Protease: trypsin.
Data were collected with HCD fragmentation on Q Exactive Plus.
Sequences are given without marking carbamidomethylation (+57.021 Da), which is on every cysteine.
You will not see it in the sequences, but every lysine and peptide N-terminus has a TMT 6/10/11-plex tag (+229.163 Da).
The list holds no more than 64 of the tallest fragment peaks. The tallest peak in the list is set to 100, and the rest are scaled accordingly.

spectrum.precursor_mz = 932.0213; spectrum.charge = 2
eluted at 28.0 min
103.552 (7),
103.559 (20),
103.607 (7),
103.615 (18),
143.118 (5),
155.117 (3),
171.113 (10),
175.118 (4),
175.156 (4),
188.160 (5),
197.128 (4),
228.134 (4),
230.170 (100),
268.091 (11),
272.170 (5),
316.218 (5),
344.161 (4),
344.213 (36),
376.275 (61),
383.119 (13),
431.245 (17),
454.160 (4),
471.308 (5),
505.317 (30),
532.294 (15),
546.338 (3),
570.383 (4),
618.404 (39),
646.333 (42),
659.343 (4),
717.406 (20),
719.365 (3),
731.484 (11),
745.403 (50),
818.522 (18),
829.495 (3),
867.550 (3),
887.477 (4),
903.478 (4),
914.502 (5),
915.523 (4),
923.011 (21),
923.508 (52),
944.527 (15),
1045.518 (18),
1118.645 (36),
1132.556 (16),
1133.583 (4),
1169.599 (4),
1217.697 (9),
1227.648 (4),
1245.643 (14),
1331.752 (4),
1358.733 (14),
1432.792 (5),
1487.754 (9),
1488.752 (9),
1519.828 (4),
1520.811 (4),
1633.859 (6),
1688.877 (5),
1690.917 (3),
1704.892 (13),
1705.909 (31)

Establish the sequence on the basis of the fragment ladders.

The 2+ precursor ion, m/z 932.0213, has neutral mass 1862.028 Da.

The y ions, taken from the C-terminus, build up from water plus a proton (19.018):
y1 376.275: +357.257 = K(+229.16)
y2 505.317: +129.042 = E
y3 618.404: +113.087 = L/I
y4 731.484: +113.080 = L/I
y5 818.522: +87.038 = S
y7 1118.645: +300.123 = possibly H + Y, or N + W
y8 1217.697: +99.052 = V
y9 1331.752: +114.055 = N
y10 1432.792: +101.040 = T
y11 1519.828: +87.036 = S
Between the last y ion and the whole peptide (MH+): 343.21 = N with the terminal +229.16

Take a proton (1.007) as the start and read the b series from the N-terminus:
b1 344.213: +343.206 = N with the terminal +229.16
b2 431.245: +87.032 = S
b3 532.294: +101.049 = T
b4 646.333: +114.039 = N
b5 745.403: +99.070 = V
b7 1045.518: +300.115 = possibly H + Y, or N + W
b8 1132.556: +87.038 = S
b9 1245.643: +113.087 = L/I
b10 1358.733: +113.090 = L/I
Delta (MH+ - H2O - last b): 486.29 = possibly E + K(+229.16)

These singly charged ions give only part of the sequence: NSTNV[300.115]SLLEK. L is written for L/I.

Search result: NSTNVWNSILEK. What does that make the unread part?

The gap of 300.115 is WN, calculated 300.122.
The whole peptide comes to 1862.030 Da, against 1862.028 measured.

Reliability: secure, 99%
Peak annotations: 230.170 cleaved tag | 316.218 a1 | 344.213 b1 | 376.275 y1 | 431.245 b2 | 505.317 y2 | 532.294 b3 | 618.404 y3 | 646.333 b4 | 717.406 a5 | 731.484 y4 | 745.403 b5 | 818.522 y5 | 915.523 y6-NH3 | 923.011 prec-H2O^2 | 923.508 prec-NH3^2 | 1045.518 b7 | 1118.645 y7 | 1132.556 b8 | 1217.697 y8 | 1227.648 b9-H2O | 1245.643 b9 | 1331.752 y9 | 1358.733 b10 | 1432.792 y10 | 1487.754 b11 | 1488.752 b11 isotope | 1519.828 y11